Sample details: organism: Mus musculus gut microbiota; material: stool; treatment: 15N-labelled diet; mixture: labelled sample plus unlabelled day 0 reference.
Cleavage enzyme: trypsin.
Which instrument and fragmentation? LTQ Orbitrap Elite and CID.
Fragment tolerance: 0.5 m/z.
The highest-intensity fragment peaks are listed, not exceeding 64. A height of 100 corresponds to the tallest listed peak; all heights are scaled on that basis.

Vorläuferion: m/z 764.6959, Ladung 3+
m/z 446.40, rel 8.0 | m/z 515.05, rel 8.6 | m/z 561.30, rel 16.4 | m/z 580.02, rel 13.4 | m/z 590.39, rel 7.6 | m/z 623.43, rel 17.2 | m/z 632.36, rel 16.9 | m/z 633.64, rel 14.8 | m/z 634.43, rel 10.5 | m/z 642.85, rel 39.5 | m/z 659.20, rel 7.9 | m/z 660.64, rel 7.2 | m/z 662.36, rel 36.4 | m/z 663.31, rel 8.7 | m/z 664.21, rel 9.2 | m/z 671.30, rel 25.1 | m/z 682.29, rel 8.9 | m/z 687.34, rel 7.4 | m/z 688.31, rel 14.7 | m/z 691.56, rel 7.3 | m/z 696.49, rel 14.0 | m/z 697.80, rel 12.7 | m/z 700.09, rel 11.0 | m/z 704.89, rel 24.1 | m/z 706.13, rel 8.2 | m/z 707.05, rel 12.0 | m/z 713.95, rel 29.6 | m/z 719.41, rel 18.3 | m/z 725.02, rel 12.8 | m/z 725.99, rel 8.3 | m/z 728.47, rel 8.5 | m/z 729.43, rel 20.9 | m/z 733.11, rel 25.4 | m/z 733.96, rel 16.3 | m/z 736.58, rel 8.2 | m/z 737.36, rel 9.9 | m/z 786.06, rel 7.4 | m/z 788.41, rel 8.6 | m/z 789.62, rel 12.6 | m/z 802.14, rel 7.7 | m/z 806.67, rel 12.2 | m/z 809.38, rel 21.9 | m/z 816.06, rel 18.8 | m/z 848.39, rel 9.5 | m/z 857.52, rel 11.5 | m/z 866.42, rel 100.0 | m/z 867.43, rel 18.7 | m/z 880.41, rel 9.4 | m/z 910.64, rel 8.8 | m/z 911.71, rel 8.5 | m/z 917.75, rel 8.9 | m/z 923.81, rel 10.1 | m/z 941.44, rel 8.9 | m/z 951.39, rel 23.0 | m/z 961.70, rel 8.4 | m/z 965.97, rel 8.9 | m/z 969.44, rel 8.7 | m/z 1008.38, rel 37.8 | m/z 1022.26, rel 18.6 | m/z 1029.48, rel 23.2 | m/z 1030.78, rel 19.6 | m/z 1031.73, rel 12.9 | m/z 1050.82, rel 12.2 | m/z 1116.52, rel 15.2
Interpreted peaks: [(446.40, "y4"), (561.30, "y5 +D"), (662.36, "y6 +T"), (866.42, "y8 +GF"), (1029.48, "y9 +Y"), (1116.52, "y10 +S"), (642.85, "y12^2 +PA"), (671.30, "y13^2 +G"), (707.05, "y14^2 +A"), (880.41, "b8"), (951.39, "b9 +A"), (1008.38, "b10 +G"), (632.36, "b13^2 +PAS"), (713.95, "b14^2 +Y"), (816.06, "b16^2 +GF"), (923.81, "b18^2 +TD"), (848.39, "y8-18"), (809.38, "y7 or b7"), (663.31, "y6+i"), (867.43, "y8+i")]
Candidate peptides: {"TLHPDNMAAGPASYGFTDTLGR": "99%"}
Bonds covered: 9 of 21
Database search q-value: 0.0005
Precursor neutral mass: 2291.066 Da